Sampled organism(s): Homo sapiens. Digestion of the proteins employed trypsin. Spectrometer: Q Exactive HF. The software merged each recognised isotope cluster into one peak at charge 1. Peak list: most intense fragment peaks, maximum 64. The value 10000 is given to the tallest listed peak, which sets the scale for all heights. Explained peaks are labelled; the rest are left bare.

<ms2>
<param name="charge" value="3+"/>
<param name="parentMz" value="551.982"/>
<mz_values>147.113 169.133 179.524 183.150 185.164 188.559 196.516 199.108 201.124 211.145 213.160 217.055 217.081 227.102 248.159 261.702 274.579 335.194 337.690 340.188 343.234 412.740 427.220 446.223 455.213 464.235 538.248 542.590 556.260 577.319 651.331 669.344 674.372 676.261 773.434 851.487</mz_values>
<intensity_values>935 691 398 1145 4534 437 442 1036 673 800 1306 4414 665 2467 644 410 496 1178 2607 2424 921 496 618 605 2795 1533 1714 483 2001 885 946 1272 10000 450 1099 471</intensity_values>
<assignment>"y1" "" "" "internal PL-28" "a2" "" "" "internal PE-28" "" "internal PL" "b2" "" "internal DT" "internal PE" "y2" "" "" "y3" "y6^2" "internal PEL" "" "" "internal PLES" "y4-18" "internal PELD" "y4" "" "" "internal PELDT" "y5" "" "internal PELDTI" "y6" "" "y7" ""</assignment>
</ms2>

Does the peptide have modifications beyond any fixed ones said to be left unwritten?
No modification to report.

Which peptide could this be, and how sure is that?
LVPELDTIVPLESTK (prob. 99%)